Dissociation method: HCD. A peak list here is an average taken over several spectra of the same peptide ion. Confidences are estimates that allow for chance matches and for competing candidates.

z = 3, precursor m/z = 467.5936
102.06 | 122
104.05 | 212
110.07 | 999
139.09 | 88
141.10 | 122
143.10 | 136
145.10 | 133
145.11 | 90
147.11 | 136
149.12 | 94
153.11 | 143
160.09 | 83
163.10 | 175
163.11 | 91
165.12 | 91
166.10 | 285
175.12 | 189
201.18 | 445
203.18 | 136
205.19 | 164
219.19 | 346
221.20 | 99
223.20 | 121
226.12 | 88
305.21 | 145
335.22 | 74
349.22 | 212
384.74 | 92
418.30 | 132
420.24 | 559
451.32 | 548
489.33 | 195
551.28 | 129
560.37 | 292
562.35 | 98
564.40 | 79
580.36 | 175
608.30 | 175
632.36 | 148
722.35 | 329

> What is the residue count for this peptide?
It contains 7 residues.

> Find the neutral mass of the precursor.
1399.759 Da, which is the difference m/z − 1.00728 multiplied by 3.

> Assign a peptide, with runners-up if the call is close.
(+304.21)-DMGNVEK(+304.21)
Certainty: 0.99
Not ruled out: none close

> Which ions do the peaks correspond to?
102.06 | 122 imm. E
104.05 | 212 imm. M
110.07 | 999 unknown
139.09 | 88 unknown
141.10 | 122 unknown
143.10 | 136 unknown
145.10 | 133 unknown
145.11 | 90 unknown
147.11 | 136 unknown
149.12 | 94 unknown
153.11 | 143 unknown
160.09 | 83 unknown
163.10 | 175 unknown
163.11 | 91 unknown
165.12 | 91 unknown
166.10 | 285 unknown
175.12 | 189 unknown
201.18 | 445 unknown
203.18 | 136 unknown
205.19 | 164 unknown
219.19 | 346 unknown
221.20 | 99 unknown
223.20 | 121 unknown
226.12 | 88 unknown
305.21 | 145 tag ion
335.22 | 74 unknown
349.22 | 212 unknown
384.74 | 92 unknown
418.30 | 132 unknown
420.24 | 559 b1
451.32 | 548 y1
489.33 | 195 unknown
551.28 | 129 b2
560.37 | 292 unknown
562.35 | 98 y2-H2O
564.40 | 79 unknown
580.36 | 175 y2
608.30 | 175 b3
632.36 | 148 unknown
722.35 | 329 b4